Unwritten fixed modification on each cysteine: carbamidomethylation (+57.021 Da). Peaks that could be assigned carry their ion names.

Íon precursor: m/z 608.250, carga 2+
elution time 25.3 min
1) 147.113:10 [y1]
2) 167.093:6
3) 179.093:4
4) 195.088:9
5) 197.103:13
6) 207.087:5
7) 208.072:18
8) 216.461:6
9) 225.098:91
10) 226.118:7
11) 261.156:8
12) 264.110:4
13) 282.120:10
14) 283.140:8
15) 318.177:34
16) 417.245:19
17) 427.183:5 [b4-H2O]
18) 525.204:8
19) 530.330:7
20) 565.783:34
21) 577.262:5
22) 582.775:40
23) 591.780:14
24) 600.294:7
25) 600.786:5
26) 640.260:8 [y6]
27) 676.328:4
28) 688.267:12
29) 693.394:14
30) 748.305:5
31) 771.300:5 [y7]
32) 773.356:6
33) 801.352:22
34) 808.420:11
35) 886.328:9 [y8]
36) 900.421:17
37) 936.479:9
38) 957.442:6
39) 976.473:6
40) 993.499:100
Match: ESIDMGM[Oxidation]N[Deamidated]SSK, probability 65%

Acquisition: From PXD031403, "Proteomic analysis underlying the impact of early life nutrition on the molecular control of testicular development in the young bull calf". Source species: Bos taurus. Sample conditions: material: testes parenchyma. For digestion, trypsin was used. Measured on Q Exactive (HCD).